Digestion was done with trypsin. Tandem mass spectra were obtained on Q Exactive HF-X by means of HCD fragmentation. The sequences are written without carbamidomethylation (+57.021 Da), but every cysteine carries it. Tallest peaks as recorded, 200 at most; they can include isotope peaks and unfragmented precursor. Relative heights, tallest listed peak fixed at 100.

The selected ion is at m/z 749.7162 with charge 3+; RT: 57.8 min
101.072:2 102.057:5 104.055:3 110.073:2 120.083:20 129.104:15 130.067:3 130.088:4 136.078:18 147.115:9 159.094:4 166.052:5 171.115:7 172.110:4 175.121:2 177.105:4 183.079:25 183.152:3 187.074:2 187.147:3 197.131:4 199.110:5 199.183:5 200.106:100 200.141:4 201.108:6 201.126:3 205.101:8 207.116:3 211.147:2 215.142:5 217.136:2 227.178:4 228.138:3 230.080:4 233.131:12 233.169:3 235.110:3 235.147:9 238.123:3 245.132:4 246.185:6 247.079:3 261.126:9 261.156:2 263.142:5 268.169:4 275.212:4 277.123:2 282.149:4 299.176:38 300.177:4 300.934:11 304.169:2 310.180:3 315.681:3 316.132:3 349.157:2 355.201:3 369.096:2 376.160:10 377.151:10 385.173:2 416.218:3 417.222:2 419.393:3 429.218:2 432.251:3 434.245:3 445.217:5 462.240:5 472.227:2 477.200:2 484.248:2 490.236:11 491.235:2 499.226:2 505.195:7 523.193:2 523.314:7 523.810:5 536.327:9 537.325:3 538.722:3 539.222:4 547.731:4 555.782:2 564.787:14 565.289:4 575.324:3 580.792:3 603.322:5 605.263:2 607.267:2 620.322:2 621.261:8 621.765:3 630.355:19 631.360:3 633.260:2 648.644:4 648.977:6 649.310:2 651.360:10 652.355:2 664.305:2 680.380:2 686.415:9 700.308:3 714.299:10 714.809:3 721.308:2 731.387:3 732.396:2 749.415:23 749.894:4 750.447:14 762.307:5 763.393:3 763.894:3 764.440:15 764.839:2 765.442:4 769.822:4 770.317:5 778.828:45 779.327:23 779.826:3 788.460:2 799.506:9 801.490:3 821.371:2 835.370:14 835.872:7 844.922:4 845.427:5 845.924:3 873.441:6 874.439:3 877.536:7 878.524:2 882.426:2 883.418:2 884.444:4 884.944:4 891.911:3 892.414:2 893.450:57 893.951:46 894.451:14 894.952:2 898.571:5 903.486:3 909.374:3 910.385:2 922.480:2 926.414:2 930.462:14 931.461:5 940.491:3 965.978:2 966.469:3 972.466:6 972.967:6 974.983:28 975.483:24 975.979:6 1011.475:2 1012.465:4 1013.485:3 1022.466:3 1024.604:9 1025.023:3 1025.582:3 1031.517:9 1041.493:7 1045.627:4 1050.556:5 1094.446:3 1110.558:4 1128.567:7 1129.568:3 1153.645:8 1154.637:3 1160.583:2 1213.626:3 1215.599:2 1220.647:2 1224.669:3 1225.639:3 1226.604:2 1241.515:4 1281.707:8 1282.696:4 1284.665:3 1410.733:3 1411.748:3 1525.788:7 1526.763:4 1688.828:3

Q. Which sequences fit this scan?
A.
* AQVYPYDEGAEFIIDNFKK - very strong

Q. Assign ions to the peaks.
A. 101.072 imm Q, 102.057 imm E, 120.083 imm F, 129.104 y1-H2O, 130.088 y1-NH3, 136.078 imm Y, 147.115 y1, 172.110 a2, 183.079 b2-NH3, 187.074 int EG, 199.183 int II-CO, 200.106 b2, 200.141 int QV-CO, 201.108 b2 M+1, 227.178 int II, 228.138 int QV, 230.080 int DN, 233.131 int YP-CO, 235.147 int VY-CO, 261.126 int YP, 263.142 int VY, 275.212 y2, 277.123 int EF, 282.149 b3-NH3, 299.176 b3, 300.177 b3 M+1, 377.151 int DNF, 434.245 a4, 445.217 b4-NH3, 462.240 b4, 490.236 int IDNF, 491.235 int IDNF M+1, 536.327 y4, 537.325 y4 M+1, 539.222 int YPYD, 633.260 int PYDEGA, 651.360 y5, 763.393 y13^2, 763.894 y13^2 M+1, 764.440 y6, 765.442 y6 M+1, 844.922 y14^2, 845.427 y14^2 M+1, 845.924 y14^2 M+2, 884.444 y15-H2O^2, 884.944 y15-H2O^2 M+1, 893.450 y15^2, 893.951 y15^2 M+1, 894.451 y15^2 M+2, 894.952 y15^2 M+3, 965.978 y16-H2O^2, 974.983 y16^2, 975.483 y16^2 M+1, 975.979 y16^2 M+2, 1024.604 y8, 1153.645 y9, 1224.669 y10, 1281.707 y11, 1410.733 y12, 1411.748 y12 M+1, 1688.828 y14

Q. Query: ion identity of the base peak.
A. Peak at m/z 200.106, assigned b2: the first 2 residues (AQ), charge 1+.

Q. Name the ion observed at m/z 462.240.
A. The annotation at m/z 462.240 is b4, which stands for the first 4 residues (AQVY), charge 1+.

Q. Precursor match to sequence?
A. The calculated m/z is 749.7038, so the error is +16.5 ppm.

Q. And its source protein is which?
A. M3 family oligoendopeptidase (RAK27_06750, A0AAW9JS55, Carnobacterium maltaromaticum), residues 313 to 331.